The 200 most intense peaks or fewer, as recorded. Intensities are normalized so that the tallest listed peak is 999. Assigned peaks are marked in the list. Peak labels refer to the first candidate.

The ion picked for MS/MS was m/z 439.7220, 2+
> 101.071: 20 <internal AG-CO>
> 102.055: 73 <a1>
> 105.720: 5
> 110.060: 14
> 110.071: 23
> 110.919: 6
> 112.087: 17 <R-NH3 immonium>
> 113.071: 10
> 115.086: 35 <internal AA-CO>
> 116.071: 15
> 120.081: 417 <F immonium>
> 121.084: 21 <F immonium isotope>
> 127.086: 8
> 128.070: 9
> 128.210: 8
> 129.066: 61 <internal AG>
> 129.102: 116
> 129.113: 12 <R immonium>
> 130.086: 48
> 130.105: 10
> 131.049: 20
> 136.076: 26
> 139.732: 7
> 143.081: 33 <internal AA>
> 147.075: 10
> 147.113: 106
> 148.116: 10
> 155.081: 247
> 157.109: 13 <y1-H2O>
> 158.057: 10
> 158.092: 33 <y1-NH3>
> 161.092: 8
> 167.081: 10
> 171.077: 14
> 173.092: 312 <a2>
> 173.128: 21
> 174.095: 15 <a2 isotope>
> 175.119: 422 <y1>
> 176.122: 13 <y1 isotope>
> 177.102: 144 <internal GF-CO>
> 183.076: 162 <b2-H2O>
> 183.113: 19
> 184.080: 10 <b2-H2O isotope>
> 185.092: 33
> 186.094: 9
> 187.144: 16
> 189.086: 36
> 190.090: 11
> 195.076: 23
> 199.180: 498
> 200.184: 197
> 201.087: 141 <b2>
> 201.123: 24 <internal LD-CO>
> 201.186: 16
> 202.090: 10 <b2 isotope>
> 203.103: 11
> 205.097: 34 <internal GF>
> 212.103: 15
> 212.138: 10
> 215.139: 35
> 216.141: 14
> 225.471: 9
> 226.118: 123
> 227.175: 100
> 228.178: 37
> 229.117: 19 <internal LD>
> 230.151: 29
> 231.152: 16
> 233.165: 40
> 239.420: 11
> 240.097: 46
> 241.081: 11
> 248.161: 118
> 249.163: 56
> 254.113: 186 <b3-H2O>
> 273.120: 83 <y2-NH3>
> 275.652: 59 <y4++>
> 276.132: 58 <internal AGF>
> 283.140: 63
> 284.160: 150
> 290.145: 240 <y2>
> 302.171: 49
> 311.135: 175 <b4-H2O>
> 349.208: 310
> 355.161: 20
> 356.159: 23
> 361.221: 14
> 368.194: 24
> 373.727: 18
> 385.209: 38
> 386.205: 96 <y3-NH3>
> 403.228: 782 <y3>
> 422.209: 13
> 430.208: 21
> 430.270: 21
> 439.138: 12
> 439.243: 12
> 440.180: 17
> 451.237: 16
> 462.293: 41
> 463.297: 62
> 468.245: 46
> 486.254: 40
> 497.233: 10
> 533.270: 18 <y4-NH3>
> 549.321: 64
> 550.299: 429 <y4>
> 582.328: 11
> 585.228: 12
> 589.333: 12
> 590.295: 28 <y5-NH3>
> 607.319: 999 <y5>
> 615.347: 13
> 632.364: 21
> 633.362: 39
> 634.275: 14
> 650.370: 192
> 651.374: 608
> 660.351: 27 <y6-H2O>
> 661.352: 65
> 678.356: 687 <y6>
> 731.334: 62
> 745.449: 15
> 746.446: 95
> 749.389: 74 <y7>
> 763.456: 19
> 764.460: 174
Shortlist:
* EAAGFLDR (0.99)
Molecular formula: C38H59N11O13; Monoisotopic mass: 877.4294 Da; Precursor mass error: +0.1 ppm; Matched intensity: 56%; Cleavages seen: 7 of 7; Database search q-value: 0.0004; Order not fixed by the main ion series: none

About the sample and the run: The digestion used trypsin. Analysis was carried out on Orbitrap Fusion Lumos.